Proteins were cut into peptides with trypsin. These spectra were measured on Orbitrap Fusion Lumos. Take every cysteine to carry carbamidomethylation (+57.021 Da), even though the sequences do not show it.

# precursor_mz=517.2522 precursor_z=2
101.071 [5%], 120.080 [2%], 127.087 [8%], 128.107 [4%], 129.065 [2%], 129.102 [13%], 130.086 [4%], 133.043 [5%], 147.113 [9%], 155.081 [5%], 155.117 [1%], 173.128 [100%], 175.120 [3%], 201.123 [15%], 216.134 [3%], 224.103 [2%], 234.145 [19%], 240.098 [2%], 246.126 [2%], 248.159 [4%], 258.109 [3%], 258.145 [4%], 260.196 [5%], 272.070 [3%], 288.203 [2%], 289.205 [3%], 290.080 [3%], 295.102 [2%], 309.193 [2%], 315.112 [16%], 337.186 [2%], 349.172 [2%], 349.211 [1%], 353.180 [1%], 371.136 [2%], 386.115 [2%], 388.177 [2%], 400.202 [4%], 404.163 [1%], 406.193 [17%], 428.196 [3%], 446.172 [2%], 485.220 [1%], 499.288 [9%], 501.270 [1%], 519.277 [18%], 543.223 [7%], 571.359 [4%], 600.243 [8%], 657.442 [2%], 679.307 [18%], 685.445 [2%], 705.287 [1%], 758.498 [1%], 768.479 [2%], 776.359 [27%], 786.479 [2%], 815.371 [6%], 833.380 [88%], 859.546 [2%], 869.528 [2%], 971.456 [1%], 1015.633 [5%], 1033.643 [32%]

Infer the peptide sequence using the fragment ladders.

The precursor sits at m/z 517.2522 with charge 2+, so the neutral mass is 1032.490 Da.

With water plus a proton (19.018) as the starting point, the y ladder from the C-terminus reads:
y1 147.113: +128.095 = K
y2 234.145: +87.032 = S
y3 349.172: +115.027 = D
y4 406.193: +57.021 = G
y5 519.277: +113.084 = L/I
y6 679.307: +160.030 = C(+57.02)
y7 776.359: +97.052 = P
y8 833.380: +57.021 = G
Last y -> MH+ (whole peptide): 200.12 = a gap consistent with L/I + S, or T + V

b ions in order from the N-terminus, measured from a proton (1.007):
b2 201.123: +200.116 = a gap consistent with L/I + S, or T + V
b3 258.145: +57.022 = G

Reading, N- to C-terminus: (200.116 Da)GPCLGDSK (unresolved stretches are given as masses). Mass does not tell L from I, so L stands for either.

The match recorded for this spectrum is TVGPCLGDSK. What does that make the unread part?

- TV: calculated 200.116, observed 200.116
The whole peptide comes to 1032.491 Da, against 1032.490 measured.

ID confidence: high
Annotation:
127.087 → GP-CO internal
129.102 → y1-H2O
130.086 → y1-NH3
133.043 → imm(C(cam))
147.113 → y1
155.081 → GP internal
173.128 → a2
201.123 → b2
216.134 → y2-H2O
234.145 → y2
258.145 → b3
315.112 → GPC internal
337.186 → b4-H2O
349.172 → y3
406.193 → y4
428.196 → GPCL internal
446.172 → CLGD internal
501.270 → y5-H2O
519.277 → y5
543.223 → PCLGD internal
679.307 → y6
776.359 → y7
815.371 → y8-H2O
833.380 → y8